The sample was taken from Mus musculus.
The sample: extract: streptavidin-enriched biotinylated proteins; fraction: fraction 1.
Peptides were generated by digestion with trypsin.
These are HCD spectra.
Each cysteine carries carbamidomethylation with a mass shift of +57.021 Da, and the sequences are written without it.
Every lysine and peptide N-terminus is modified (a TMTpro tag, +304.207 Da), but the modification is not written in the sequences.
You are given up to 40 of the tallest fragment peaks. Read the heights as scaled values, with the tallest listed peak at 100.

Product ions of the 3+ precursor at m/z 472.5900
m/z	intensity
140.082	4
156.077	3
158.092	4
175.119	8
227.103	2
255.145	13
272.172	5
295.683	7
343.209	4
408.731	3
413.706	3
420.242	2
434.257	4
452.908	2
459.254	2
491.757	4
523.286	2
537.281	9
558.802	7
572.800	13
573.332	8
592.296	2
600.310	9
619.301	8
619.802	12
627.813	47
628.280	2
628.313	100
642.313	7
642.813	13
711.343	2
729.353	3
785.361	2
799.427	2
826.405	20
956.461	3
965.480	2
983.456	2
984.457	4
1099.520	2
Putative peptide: ERPEEQAPR
Probability correct: 0.99
Modified residues: only the fixed ones
Protein: Ryanodine receptor 2 (Ryr2, E9Q401)
Location: 4223-4231
Precursor neutral mass: 1414.748 Da
Identified fragments: y7 (826.405) | b7++ (572.800) | y2-NH3 (255.145) | y5 (600.310) | b6++ (537.281) | b2-NH3 (573.332) | y1 (175.119) | b2++ (295.683) | y2 (272.172) | y8++ (491.757) | b1 (434.257) | y3 (343.209) | y1-NH3 (158.092) | y6 (729.353) | y7++ (413.706) | b4++ (408.731) | y6-H2O (711.343) | b4-NH3 (799.427) | y8-NH3 (965.480)